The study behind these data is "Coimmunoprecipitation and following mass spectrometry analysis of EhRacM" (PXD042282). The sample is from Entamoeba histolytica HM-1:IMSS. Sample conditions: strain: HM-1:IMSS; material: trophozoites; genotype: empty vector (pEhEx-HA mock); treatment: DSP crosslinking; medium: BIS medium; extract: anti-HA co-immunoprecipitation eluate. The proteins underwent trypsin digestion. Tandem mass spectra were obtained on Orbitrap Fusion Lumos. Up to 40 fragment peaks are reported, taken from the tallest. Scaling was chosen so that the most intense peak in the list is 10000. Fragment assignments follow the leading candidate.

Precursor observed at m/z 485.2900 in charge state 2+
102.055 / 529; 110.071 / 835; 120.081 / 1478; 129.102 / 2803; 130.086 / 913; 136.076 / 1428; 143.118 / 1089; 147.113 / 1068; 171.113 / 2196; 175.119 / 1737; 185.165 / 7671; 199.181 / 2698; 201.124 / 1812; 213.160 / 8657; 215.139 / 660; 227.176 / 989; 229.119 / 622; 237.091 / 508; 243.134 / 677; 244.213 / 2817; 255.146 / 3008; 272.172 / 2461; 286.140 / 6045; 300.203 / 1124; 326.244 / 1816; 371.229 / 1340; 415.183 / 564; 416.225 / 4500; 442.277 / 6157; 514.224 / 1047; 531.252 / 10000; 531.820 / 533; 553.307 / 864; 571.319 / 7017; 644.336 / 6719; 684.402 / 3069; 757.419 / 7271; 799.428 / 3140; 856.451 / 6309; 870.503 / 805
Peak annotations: y_1+ +R = 175.119 | y_2+ +P = 272.172 | y_4+ +GS = 416.225 | y_5+ +N(deam) = 531.252 | y_6+ +I = 644.336 | y_7+ +L = 757.419 | y_8+ +L = 870.503 | b_2+ +VL = 213.160 | b_3+ +L = 326.244 | y_2-NH3+ = 255.146 | y_5-NH3+ = 514.224 | a_2+ = 185.165 | LL-CO internal = 199.181 | IN(deam)-CO internal = 201.124 | LL internal = 227.176 | IN(deam) internal = 229.119 | IN(deam)G internal = 286.140
Leading candidate: VLLIN(deam)GSPR
Conf.: 0.50
Competing matches: VLIIN(deam)GSPR (confidence 0.50)
Leucine and isoleucine cannot be told apart here.
Precursor neutral mass: 968.565 Da